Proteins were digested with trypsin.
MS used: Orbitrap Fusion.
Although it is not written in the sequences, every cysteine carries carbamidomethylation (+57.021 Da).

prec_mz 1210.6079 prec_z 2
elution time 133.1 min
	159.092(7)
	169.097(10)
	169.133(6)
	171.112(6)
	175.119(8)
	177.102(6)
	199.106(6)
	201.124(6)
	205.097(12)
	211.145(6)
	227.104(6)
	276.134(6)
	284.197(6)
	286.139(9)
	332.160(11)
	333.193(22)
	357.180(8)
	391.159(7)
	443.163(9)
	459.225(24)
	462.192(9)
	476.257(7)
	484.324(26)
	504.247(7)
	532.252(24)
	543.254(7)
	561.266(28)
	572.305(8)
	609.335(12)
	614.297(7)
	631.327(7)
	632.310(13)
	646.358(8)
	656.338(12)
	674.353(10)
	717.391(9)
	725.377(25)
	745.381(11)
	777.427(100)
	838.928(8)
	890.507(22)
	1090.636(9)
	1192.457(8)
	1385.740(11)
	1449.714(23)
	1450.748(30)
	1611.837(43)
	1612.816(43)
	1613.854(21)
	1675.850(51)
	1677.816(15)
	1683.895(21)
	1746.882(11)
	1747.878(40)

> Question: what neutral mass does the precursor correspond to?
The calculation (m/z − 1.00728) × 2 returns 2419.201 Da.

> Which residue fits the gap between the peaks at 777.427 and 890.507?
The difference is 113.080, which corresponds to leucine or isoleucine (L/I), residue mass 113.084.

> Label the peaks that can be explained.
  333.193 y2 +WK
  609.335 y4 +YL
  777.427 y6 +PA
  890.507 y7 +L
  1090.636 y9 +TV
  725.377 y12++ +PM[Oxidation]D
  1675.850 y14 +PE
  1746.882 y15 +A
  205.097 b2 +GF
  276.134 b3 +A
  391.159 b4 +D
  504.247 b5 +L
  561.266 b6 +G
  674.353 b7 +I
  745.381 b8 +A
  1385.740 y12-CH4SO
  1611.837 y14-CH4SO
  543.254 b6-H2O
  656.338 b7-H2O
  177.102 a2
  646.358 a7
  717.391 a8
  169.097 internal-AP
  171.112 internal-LG
  199.106 internal-PE-CO
  201.124 internal-TV
  211.145 internal-LP
  227.104 internal-PE
  284.197 internal-LGI
  286.139 internal-DLG
  332.160 internal-PAY
  357.180 internal-ADLG
  631.327 internal-PAYLW
  159.092 imm W

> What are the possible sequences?
GFADLGIAPEPM[Oxidation]DTVLPAYLWK, 99%

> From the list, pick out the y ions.
y2, y4, y6, y7, y9, y12, y14 and y15.

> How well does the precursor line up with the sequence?
The mass error is -5.0 ppm, as the calculated m/z is 1210.6140.

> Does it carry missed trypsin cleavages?
Count: 0.

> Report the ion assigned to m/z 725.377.
What appears at m/z 725.377 is y12++, namely the last 12 residues (PMDTVLPAYLWK), charge 2+.